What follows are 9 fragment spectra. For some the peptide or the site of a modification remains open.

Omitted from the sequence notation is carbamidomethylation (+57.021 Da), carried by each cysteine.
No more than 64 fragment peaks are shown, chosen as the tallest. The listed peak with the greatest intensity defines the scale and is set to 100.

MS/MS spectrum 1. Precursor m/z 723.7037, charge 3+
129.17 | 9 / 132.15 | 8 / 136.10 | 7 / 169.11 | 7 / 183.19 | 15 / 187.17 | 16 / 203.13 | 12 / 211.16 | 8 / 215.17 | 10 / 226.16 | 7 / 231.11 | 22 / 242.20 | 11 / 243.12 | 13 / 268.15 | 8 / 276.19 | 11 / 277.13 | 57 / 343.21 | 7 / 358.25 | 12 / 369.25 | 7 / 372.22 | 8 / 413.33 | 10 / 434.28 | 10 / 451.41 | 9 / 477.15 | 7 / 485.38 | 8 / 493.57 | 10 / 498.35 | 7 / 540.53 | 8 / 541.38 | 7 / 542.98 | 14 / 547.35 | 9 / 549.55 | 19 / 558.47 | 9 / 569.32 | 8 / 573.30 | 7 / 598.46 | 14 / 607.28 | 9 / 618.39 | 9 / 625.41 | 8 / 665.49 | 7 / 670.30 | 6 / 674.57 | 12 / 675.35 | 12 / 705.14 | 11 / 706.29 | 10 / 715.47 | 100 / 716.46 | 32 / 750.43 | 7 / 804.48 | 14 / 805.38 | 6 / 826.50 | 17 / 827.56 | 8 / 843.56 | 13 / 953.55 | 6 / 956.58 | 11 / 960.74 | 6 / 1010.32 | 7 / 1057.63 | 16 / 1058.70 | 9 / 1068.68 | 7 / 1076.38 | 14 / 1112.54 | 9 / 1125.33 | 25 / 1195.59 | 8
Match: NQEIHLS[+79.9663]PITLQPALSEAK 98%
Elemental formula: C92H154N25O33P; Matched intensity: 48%; Species: Homo sapiens; Stretches of unproven order: N1-Q2, H5-I9, S16-K19
Ion assignments: 129.17 (y1-H2O+), 215.17 (a2+), 226.16 (b2-NH3+), 243.12 (b2+), 358.25 (y7++), 372.22 (b3+), 434.28 (y4+), 451.41 (b8-H3PO4++), 485.38 (b4+), 547.35 (y5+), 558.47 (b10-H3PO4++), 598.46 (b10-H2O++), 607.28 (b10++), 618.39 (y6+), 625.41 (y12-H2O++), 715.47 (y7+), 716.46 (y7+ iso1), 804.48 (b7-H3PO4+), 805.38 (b7-H3PO4+ iso1), 826.50 (y8-NH3+), 827.56 (y8-NH3+ iso1), 843.56 (y8+), 956.58 (y9+), 1057.63 (y10+), 1058.70 (y10+ iso1), 1112.54 (b9+), 1195.59 (b10-H2O+)

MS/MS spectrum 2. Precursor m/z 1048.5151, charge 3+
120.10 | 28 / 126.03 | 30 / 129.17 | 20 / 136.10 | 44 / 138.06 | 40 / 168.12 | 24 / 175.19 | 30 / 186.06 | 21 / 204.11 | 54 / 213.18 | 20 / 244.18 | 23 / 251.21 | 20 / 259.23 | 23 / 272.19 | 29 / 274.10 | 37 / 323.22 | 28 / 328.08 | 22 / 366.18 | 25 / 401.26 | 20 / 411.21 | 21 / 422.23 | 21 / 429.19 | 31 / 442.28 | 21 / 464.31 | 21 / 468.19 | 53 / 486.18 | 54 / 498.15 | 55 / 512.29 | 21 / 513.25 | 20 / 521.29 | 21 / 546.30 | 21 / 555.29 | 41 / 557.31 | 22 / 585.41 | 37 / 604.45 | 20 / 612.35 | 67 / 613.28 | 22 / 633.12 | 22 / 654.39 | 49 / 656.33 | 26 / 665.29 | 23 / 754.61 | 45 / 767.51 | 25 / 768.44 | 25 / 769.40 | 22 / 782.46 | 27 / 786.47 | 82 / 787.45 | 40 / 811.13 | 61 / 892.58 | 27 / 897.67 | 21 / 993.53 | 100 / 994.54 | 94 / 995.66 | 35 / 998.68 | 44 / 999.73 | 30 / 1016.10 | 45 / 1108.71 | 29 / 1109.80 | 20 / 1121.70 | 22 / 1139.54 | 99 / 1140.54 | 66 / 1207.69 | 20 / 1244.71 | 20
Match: NLVHGPPAPPQVGADGLYSS[+79.9663]LPNGLGGPPER 55%; or NLVHGPPAPPQVGADGLYS[+79.9663]SLPNGLGGPPER 30%; or NLVHGPPAPPQVGADGLY[+79.9663]SSLPNGLGGPPER 10%
The site of the modification is ambiguous.
Species: Homo sapiens
Ion assignments for the first candidate: 136.10 (Y immonium), 175.19 (y1+), 401.26 (y3+), 442.28 (b9++), 464.31 (b4+), 498.15 (y4+), 521.29 (b5+), 555.29 (y5+), 604.45 (b12++), 612.35 (y6+), 613.28 (y6+ iso1), 633.12 (b13++), 754.61 (b16++), 768.44 (b8-H2O+), 782.46 (y8+), 786.47 (b8+), 787.45 (b8+ iso1), 811.13 (b17++), 892.58 (b18++), 993.53 (y10+), 1016.10 (precursor-H3PO4+++), 1108.71 (b11+), 1109.80 (b11+ iso1), 1207.69 (b12+)

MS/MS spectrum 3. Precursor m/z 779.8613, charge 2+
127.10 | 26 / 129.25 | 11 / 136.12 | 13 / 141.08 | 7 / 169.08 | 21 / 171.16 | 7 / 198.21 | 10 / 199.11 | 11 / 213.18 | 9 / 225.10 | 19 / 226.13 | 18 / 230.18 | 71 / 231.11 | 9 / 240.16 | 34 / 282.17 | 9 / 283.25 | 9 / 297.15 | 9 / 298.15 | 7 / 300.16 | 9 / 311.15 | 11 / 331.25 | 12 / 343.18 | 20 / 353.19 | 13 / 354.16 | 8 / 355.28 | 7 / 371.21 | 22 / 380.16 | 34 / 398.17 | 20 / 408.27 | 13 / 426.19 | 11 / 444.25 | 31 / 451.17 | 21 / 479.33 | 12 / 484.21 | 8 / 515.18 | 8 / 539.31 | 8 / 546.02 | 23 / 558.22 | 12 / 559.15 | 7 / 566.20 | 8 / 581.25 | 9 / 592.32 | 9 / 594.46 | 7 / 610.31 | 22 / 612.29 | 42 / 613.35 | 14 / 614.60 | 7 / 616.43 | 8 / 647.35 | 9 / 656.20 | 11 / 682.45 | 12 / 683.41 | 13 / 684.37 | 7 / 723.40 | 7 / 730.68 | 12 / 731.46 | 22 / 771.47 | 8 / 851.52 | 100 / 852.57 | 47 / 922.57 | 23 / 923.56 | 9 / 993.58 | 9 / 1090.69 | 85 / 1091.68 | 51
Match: S[+79.9663]ETAPAAPAAPAPAEK 90%
Elemental formula: C64H104N17O26P; Matched intensity: 55%; Stretches of unproven order: S1-E2, P8-A9, P11-A12, P13-K16
Ion assignments: 199.11 (b2-H3PO4+), 297.15 (b2+), 300.16 (b3-H3PO4+), 371.21 (b4-H3PO4+), 380.16 (b3-H2O+), 398.17 (b3+), 426.19 (y9++ or y4-H2O+), 444.25 (y4+), 451.17 (b4-H2O+), 539.31 (b6-H3PO4+), 546.02 (y12++), 566.20 (b5+), 594.46 (y6-H2O+), 610.31 (b7-H3PO4+), 612.29 (y6+), 613.35 (y6+ iso1), 683.41 (y7+), 684.37 (y7+ iso1), 851.52 (y9+), 852.57 (y9+ iso1), 922.57 (y10+), 923.56 (y10+ iso1), 993.58 (y11+), 1090.69 (y12+), 1091.68 (y12+ iso1)

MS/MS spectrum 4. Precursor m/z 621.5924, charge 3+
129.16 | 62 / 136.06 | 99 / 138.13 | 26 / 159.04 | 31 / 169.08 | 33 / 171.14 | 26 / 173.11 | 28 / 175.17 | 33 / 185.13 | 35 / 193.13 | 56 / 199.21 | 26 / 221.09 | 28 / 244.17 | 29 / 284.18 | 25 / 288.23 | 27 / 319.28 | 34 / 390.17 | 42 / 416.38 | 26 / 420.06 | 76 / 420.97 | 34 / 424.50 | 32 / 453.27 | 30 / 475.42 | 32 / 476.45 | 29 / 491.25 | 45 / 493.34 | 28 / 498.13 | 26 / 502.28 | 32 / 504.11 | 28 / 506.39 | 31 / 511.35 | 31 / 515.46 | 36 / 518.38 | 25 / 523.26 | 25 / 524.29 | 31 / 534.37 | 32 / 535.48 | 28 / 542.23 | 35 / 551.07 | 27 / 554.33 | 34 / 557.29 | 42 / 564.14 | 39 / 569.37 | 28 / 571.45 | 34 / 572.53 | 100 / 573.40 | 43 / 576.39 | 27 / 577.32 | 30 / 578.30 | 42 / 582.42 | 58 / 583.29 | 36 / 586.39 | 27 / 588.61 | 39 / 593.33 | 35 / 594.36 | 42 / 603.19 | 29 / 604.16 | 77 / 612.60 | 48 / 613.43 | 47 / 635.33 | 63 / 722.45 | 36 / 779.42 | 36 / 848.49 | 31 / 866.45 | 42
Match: GYYS[+79.9663]PYSVSGSGSTAGSR 90%; or GYYSPYS[+79.9663]VSGSGSTAGSR 5%
The site of the modification is ambiguous.
Elemental formula: C76H112N21O32P; Matched intensity: 31%; Species: Homo sapiens; Stretches of unproven order: G1-Y2, Y3-S4, P5-V8, T14-A15, G16-S17
Ion assignments for the first candidate: 136.06 (Y immonium), 175.17 (y1+), 193.13 (a2+), 221.09 (b2+), 244.17 (y2-H2O+), 319.28 (y3+), 390.17 (y4+ or y9++), 453.27 (b4-H3PO4+), 491.25 (y5+), 551.07 (b4+), 571.45 (b10++), 578.30 (y6+), 588.61 (precursor-H3PO4+++), 594.36 (b12-H3PO4++), 635.33 (y7+), 722.45 (y8+), 779.42 (y9+), 866.45 (y10+)

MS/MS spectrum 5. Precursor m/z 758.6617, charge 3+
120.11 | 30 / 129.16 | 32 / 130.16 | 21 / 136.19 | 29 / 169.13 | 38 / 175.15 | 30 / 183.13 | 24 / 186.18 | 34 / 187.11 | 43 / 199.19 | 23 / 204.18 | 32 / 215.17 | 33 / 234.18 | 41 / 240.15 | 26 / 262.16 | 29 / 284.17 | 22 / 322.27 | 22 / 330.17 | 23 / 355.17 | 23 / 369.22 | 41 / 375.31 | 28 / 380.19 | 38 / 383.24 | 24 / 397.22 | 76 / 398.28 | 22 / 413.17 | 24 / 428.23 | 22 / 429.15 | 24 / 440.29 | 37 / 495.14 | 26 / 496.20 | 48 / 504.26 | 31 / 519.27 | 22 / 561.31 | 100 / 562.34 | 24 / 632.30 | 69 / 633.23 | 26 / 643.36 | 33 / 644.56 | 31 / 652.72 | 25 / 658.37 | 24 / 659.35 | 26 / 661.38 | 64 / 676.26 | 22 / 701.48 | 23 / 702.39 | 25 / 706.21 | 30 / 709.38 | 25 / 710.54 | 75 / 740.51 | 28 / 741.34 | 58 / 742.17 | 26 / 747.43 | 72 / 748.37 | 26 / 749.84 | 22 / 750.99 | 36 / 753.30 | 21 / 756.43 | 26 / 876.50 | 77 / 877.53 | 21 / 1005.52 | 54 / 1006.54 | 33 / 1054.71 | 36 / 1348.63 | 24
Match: VDDSTGTVIS[+79.9663]DVEEDAGELSR 85%; or VDDS[+79.9663]TGTVISDVEEDAGELSR 5%
The site of the modification is ambiguous.
Elemental formula: C88H145N24O44P; Matched intensity: 37%; Species: Homo sapiens; Stretches of unproven order: V1-D2, S4-T7, V8-V12
Ion assignments for the first candidate: 175.15 (y1+), 187.11 (a2+), 215.17 (b2+), 262.16 (y2+), 330.17 (b3+), 375.31 (y3+), 504.26 (y4+), 519.27 (b10-H2O++), 561.31 (y5+), 562.34 (y5+ iso1), 632.30 (y6+), 633.23 (y6+ iso1), 658.37 (b7-H2O+), 676.26 (b7+), 701.48 (y13-H3PO4++), 747.43 (y7+), 748.37 (y7+ iso1), 876.50 (y8+), 877.53 (y8+ iso1), 1005.52 (y9+), 1006.54 (y9+ iso1)

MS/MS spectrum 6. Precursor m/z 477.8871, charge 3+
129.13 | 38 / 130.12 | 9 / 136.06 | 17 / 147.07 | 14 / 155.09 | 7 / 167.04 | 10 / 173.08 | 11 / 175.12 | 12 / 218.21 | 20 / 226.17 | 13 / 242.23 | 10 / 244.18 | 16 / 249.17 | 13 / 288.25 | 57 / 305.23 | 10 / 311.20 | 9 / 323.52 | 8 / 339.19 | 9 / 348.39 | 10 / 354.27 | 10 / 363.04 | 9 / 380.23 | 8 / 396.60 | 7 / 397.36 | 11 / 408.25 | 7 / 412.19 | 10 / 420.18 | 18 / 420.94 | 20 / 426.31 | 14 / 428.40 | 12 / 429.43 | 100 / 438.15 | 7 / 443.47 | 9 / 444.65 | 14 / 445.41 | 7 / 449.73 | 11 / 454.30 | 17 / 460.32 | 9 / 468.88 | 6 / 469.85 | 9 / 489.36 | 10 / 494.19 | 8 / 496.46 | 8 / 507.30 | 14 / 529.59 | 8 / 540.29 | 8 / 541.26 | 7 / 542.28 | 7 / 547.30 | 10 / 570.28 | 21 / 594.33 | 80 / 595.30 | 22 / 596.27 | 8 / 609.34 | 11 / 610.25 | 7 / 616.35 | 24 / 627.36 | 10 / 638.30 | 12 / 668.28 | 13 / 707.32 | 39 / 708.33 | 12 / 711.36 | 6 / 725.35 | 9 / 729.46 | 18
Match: RSS[+79.9663]LNSISSSDAK 75%; or RS[+79.9663]SLNSISSSDAK 20%; or RSSLNS[+79.9663]ISSSDAK 5%
The site of the modification is ambiguous.
Species: Homo sapiens
Ion assignments for the first candidate: 129.13 (a1+ or y1-H2O+), 147.07 (y1+), 218.21 (y2+), 226.17 (b2-H2O+), 244.18 (b2+), 354.27 (y7++ or b6-H2O++), 420.18 (y4+), 426.31 (b4-H3PO4+), 507.30 (y5+), 540.29 (b5-H3PO4+), 594.33 (y6+), 595.30 (y6+ iso1), 627.36 (b6-H3PO4+), 638.30 (b5+ or y12++), 707.32 (y7+), 708.33 (y7+ iso1), 725.35 (b6+)

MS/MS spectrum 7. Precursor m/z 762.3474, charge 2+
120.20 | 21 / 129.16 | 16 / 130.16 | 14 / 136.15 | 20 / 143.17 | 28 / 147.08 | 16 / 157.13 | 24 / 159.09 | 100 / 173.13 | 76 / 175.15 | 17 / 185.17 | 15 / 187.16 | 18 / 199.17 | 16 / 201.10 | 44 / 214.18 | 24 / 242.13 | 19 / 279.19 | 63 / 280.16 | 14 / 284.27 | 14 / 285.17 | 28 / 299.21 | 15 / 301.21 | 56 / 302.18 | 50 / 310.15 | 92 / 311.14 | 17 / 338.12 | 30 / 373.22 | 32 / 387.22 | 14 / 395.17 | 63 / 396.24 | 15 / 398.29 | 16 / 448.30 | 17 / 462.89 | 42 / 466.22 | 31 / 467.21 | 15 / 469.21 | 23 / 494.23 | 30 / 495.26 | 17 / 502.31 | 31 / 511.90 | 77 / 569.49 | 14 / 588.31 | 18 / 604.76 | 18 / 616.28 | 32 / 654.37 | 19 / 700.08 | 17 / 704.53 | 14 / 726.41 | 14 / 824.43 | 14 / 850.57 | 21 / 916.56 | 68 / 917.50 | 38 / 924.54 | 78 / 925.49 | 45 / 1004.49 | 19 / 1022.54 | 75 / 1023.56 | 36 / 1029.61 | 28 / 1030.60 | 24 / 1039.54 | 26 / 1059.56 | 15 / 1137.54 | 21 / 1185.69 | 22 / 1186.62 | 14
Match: SLWDPTGNLS[+79.9663]PTR 98%
Elemental formula: C63H99N18O24P; Matched intensity: 41%; Species: Homo sapiens; Stretches of unproven order: S1-L2, G7-S10, P11-T12
Ion assignments: 157.13 (y1-H2O+), 159.09 (W immonium), 173.13 (a2+), 175.15 (y1+), 201.10 (b2+), 373.22 (y3+), 387.22 (b3+), 462.89 (y9-H3PO4++), 502.31 (b4+), 511.90 (y9++), 569.49 (y10++), 726.41 (y7-H3PO4+), 824.43 (y7+), 924.54 (y9-H3PO4+), 925.49 (y8+), 1004.49 (y9-H2O+), 1022.54 (y9+), 1023.56 (y9+ iso1), 1039.54 (y10-H3PO4+), 1137.54 (y10+)

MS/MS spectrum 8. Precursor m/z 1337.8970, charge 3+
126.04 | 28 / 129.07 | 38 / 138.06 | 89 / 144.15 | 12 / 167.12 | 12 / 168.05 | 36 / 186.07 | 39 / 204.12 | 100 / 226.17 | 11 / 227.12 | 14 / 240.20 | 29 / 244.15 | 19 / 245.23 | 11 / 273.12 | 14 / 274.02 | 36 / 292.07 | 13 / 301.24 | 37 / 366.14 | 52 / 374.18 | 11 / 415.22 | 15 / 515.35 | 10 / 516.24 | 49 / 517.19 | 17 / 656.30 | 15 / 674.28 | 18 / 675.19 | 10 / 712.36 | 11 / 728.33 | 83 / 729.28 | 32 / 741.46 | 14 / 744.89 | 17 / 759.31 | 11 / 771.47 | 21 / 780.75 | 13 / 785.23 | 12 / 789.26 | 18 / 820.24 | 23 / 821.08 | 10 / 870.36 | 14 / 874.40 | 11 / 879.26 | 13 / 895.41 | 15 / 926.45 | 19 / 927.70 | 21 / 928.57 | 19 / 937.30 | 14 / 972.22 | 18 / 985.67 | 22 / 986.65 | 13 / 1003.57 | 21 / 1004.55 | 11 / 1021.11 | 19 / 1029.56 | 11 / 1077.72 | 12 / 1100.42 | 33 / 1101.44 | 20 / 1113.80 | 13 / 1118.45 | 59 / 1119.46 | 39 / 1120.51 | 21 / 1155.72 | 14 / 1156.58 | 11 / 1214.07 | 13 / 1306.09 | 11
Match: EDEKGDDVDDPENQNSALADTDASGGLTKES[+79.9663]PDTNGPK 98%
Elemental formula: C157H248N45O76P; Matched intensity: 43%; Species: Homo sapiens; Stretches of unproven order: E1-E3, K4-D6, V8-D10, P11-A17, D20-G25, G26-E30, P32-D33, P37-K38
Ion assignments: 129.07 (y1-H2O+), 226.17 (y2-H2O+), 227.12 (b2-H2O+ or y2-NH3+), 244.15 (y2+), 301.24 (y3+), 374.18 (b3+), 415.22 (y4+), 516.24 (y5+), 517.19 (y5+ iso1), 656.30 (b6-H2O+), 674.28 (b6+), 675.19 (b6+ iso1), 712.36 (y13++), 728.33 (y7+), 729.28 (y7+ iso1), 789.26 (b7+), 870.36 (b8-H2O+), 895.41 (y8+), 926.45 (y9-H3PO4+), 985.67 (y19++), 1021.11 (y20++), 1077.72 (y21++), 1100.42 (b10-H2O+), 1113.80 (y32+++), 1118.45 (b10+), 1119.46 (b10+ iso1)

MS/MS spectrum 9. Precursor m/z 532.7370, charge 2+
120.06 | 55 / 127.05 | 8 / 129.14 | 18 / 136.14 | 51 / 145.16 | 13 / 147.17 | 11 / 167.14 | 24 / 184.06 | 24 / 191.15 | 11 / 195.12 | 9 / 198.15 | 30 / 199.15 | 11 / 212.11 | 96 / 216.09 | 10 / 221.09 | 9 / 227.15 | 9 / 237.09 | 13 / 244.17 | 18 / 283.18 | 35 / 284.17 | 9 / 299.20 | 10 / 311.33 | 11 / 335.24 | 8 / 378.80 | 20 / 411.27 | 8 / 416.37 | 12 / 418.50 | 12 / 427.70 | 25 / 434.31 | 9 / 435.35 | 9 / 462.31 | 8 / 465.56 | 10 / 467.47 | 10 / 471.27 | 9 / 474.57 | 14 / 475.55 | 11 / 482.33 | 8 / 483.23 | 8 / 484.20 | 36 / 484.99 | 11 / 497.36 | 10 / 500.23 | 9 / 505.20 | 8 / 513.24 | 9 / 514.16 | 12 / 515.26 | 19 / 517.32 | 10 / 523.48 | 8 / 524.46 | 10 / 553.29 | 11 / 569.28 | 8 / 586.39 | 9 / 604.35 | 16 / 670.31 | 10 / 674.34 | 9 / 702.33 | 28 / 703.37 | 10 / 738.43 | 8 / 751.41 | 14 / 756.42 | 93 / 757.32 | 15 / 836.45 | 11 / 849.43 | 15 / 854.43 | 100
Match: GSAFSTSIS[+79.9663]K 50%; or GSAFSTS[+79.9663]ISK 25%; or GSAFST[+79.9663]SISK 10%; or GSAFS[+79.9663]TSISK 10%
The site of the modification is ambiguous.
Species: Homo sapiens
Ion assignments for the first candidate: 120.06 (F immonium), 127.05 (b2-H2O+), 129.14 (y1-H2O+), 145.16 (b2+), 147.17 (y1+), 198.15 (b3-H2O+), 216.09 (b3+), 335.24 (a4+), 416.37 (y4-H3PO4+ or y7-H2O++), 484.20 (precursor-H3PO4++), 514.16 (y4+), 517.32 (y5-H3PO4+), 604.35 (y6-H3PO4+), 702.33 (y6+), 703.37 (y6+ iso1), 751.41 (b8+ or y7-H3PO4+), 849.43 (y7+)

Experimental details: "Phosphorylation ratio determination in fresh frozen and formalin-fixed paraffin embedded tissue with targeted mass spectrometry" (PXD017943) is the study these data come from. Source species: Homo sapiens. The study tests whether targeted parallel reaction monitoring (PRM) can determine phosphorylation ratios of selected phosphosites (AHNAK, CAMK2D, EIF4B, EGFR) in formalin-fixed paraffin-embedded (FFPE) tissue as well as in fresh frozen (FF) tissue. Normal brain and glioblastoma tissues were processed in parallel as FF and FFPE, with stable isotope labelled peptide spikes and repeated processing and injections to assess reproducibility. Instrument used: Orbitrap Fusion Lumos. Fragments were measured at unit resolution, so match them within 0.5 m/z.